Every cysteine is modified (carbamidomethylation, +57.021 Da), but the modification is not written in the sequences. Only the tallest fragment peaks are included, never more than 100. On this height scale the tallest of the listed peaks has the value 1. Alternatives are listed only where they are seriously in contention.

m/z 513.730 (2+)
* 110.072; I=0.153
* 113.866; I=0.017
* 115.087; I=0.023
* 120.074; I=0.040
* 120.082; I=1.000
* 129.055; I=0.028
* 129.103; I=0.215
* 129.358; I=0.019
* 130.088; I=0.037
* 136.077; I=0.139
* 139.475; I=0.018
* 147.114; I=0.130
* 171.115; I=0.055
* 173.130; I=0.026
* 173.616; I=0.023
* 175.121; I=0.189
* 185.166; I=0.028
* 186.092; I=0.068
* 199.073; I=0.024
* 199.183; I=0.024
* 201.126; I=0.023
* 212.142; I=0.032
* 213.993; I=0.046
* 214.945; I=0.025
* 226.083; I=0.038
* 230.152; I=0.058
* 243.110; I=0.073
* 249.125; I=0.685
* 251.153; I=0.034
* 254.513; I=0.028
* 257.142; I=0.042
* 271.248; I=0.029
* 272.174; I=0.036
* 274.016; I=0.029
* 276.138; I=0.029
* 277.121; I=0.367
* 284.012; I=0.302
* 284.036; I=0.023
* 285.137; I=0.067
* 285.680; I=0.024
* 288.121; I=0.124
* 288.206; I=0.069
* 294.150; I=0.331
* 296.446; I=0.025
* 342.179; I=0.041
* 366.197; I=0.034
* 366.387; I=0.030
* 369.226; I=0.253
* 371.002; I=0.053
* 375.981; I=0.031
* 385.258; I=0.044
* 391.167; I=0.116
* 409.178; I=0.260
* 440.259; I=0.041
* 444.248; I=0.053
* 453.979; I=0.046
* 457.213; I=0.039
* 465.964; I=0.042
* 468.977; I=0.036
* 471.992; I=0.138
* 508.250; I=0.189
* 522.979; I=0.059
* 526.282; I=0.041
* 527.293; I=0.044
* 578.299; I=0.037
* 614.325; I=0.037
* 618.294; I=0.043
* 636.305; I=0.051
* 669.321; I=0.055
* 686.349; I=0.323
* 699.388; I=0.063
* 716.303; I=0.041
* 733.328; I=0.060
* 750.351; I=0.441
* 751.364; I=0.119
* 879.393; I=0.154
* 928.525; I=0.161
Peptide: FENQVDM(ox)K - 90%
Order taken from the database: none
Assigned peaks:
120.082	imm(F)
129.103	y1-H2O
130.088	y1-NH3
147.114	y1
230.152	y2-CH4SO
243.110	NQ internal
249.125	a2
276.138	y2-H2O
277.121	b2
294.150	y2
342.179	NQV internal
391.167	b3
409.178	y3
444.248	y4-CH4SO
508.250	y4
618.294	b5
636.305	y5
686.349	y6-CH4SO
716.303	b6-NH3
733.328	b6
750.351	y6
879.393	y7

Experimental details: Taxon: Homo sapiens. Digestion enzyme: trypsin. Peptide fragmentation: HCD.